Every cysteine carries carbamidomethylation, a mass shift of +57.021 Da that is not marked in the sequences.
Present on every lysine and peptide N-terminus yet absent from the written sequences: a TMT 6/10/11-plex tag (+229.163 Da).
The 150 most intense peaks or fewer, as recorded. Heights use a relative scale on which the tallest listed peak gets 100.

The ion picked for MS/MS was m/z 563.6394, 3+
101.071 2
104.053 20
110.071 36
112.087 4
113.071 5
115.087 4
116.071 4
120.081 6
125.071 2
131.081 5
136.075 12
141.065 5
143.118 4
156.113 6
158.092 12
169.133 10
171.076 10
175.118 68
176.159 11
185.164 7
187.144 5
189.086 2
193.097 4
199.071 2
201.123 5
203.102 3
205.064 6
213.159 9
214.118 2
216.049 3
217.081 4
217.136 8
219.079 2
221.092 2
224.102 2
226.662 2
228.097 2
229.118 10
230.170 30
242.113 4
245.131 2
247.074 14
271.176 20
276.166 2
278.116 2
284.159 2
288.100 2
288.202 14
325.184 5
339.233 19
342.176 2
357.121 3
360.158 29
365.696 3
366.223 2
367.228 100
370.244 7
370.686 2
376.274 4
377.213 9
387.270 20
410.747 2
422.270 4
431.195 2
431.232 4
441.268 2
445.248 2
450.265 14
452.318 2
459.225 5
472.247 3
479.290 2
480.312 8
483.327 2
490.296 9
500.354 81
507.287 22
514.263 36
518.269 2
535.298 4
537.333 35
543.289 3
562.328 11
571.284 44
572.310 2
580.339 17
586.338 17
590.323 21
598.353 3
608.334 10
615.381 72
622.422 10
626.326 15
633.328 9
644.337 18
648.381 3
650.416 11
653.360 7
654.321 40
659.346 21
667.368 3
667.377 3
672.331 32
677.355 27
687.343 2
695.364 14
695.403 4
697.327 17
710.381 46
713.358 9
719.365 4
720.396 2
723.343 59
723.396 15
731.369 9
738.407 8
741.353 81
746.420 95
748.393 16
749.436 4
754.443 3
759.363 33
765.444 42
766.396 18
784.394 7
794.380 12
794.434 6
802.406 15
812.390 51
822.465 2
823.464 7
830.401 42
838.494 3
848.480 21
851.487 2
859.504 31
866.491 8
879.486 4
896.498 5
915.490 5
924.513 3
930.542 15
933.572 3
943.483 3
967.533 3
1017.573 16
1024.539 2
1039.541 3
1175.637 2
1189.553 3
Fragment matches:
175.12 → y1 +R
288.20 → y2 +L
387.27 → y3 +V
500.35 → y4 +L
615.38 → y5 +D
746.42 → y6 +M
859.50 → y7 +I
930.54 → y8 +A
1017.57 → y9 +S
1175.64 → y11 +GT
367.23 → b1 +H
514.26 → b2 +M(+15.99)
571.28 → b3 +G
672.33 → b4 +T
759.36 → b5 +S
830.40 → b6 +A
943.48 → b7 +I
472.25 → b7²⁺
1189.55 → b9 +MD
158.09 → y1-NH3
271.18 → y2-NH3
370.24 → y3-NH3
483.33 → y4-NH3
598.35 → y5-NH3
450.27 → b2-CH4SO
507.29 → b3-CH4SO
608.33 → b4-CH4SO
654.32 → b4-H2O
695.36 → b5-CH4SO
741.35 → b5-H2O
812.39 → b6-H2O
879.49 → b7-CH4SO
339.23 → a1
543.29 → a3
644.34 → a4
731.37 → a5
802.41 → a6
915.49 → a7
171.08 → int. TS-H2O
185.16 → int. LV-CO
189.09 → int. TS
201.12 → int. DL-CO
205.06 → int. M(+15.99)G
213.16 → int. LV
217.14 → int. IM-CO
219.08 → int. MD-CO
229.12 → int. DL
245.13 → int. IM
247.07 → int. MD
360.16 → int. IMD
431.20 → int. AIMD
441.27 → int. DLVL
459.23 → int. MDLV
104.05 → immonium M
110.07 → immonium H
112.09 → immonium R-NH3
230.17 → tag ion
Interpretation: HM(+15.99)GTSAIMDLVLR (high, 99%)
Modifications: oxidation on M2
Chemical formula: C69[13C]4H126N19[15N]O21S2
Theoretical neutral mass: 1687.8952 Da
Mass error: +0.7 ppm
Matched intensity: 63%
Bond coverage: 12 of 12
Protein: Serine/threonine-protein phosphatase 6 regulatory subunit 3 (NEMVEDRAFT_v1g175233, A7SX83)
Position in protein: 156-168
Taxon: Nematostella vectensis
Precursor neutral mass: 1687.896 Da
Order taken from the database: none

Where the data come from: The sample is from Nematostella vectensis. Sample conditions: material: decellularized mesoglea (extracellular matrix). Protein digestion was performed with trypsin. The data come from Q Exactive.